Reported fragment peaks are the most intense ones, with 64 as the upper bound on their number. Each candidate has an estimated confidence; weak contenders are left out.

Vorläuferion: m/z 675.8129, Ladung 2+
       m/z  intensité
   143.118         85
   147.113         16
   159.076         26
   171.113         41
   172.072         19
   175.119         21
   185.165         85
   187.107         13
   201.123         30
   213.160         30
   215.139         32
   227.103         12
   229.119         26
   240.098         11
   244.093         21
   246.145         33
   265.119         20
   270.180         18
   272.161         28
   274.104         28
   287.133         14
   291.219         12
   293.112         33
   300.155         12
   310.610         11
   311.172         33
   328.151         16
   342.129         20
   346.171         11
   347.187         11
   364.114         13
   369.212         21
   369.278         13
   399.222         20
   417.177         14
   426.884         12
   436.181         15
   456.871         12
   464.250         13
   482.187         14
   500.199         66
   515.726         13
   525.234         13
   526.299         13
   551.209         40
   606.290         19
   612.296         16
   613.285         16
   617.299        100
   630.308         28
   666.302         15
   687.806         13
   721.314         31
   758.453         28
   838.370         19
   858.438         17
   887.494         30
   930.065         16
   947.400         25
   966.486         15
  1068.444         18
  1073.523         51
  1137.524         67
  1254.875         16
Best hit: AVTGYNDPETGNI (confident)
Modified residues: none; Calculated monoisotopic mass: 1349.6099 Da; Precursor mass error: +1.0 ppm; Intensity explained: 27%; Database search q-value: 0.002; Source protein: Desmoplakin (Dsp, E9Q557); Species: Mus musculus; Specificity: one end was not made by the enzyme
Annotated peaks: 143.118 a2 | 171.113 b2 | 229.119 y2-NH3 | 246.145 y2 | 272.161 b3 | 311.172 b4-H2O | 328.151 int(PET) | 342.129 int(DPE) | 436.181 int(TGYN) | 606.290 b6 | 612.296 y6-H2O | 613.285 y6-NH3 | 630.308 y6 | 721.314 b7 | 947.400 b9

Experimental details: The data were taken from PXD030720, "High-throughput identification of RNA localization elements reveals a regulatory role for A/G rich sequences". Species of origin: Mus musculus. The sample: material: RNA pull-down eluate from differentiated neuronal cell lysate; extract: desthiobiotinylated RNA affinity purification. The digesting enzyme was trypsin. Instrument of acquisition: Q Exactive HF. Fragments with a clear isotope pattern were recalculated as singly charged ions.